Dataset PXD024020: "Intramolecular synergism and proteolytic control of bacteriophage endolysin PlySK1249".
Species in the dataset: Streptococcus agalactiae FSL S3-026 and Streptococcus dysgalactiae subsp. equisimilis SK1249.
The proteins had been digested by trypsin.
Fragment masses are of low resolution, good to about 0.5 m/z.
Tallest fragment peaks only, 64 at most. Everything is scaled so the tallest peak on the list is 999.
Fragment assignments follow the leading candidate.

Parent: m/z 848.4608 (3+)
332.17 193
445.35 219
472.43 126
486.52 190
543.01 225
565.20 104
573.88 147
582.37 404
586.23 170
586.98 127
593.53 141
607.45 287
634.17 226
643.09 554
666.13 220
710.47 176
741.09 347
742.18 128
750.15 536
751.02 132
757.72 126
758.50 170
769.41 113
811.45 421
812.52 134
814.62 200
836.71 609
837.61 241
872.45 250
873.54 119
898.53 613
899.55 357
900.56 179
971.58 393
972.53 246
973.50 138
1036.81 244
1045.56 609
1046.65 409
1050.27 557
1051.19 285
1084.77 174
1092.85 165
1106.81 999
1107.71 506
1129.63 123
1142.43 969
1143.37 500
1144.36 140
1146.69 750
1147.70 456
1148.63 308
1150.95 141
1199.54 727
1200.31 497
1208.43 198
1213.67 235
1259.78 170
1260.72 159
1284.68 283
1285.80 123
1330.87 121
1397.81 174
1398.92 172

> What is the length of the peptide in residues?
23 amino acid residues.

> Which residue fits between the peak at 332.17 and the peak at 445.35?
The peaks are 113.18 apart, matching leucine or isoleucine (L/I) with residue mass 113.08.

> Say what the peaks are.
332.17: y3 +ANK, 445.35: y4 +L, 582.37: y5 +H, 710.47: y6 +Q, 811.45: y7 +T, 898.53: y8 +S, 1045.56: y9 +F, 1146.69: y10 +T, 573.88: y10^2, 1259.78: y11 +I, 1330.87: y12 +A, 666.13: y12^2, 836.71: y15^2 +VIE, 1036.81: y19^2, 1150.95: y21^2 +VE, 872.45: b8, 971.58: b9 +V, 486.52: b9^2, 543.01: b10^2 +I, 1213.67: b11 +E, 607.45: b11^2, 1284.68: b12 +A, 643.09: b12^2, 1397.81: b13 +I, 750.15: b14^2 +T, 1050.27: b19^2, 1106.81: b20^2 +L, 1142.43: b21^2 +A, 1199.54: b22^2 +N, 1129.63: y10-NH3, 741.09: b14-H2O^2, 814.62: b15-H2O^2, 812.52: y7 M+1, 873.54: b8 M+1, 899.55: y8 M+1, 972.53: b9 M+1, 1046.65: y9 M+1, 1147.70: y10 M+1, 1260.72: y11 M+1, 1285.80: b12 M+1, 1398.92: b13 M+1

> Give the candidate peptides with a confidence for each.
SRVEALTDVIEAITFSTQHLANK
P(correct): 90%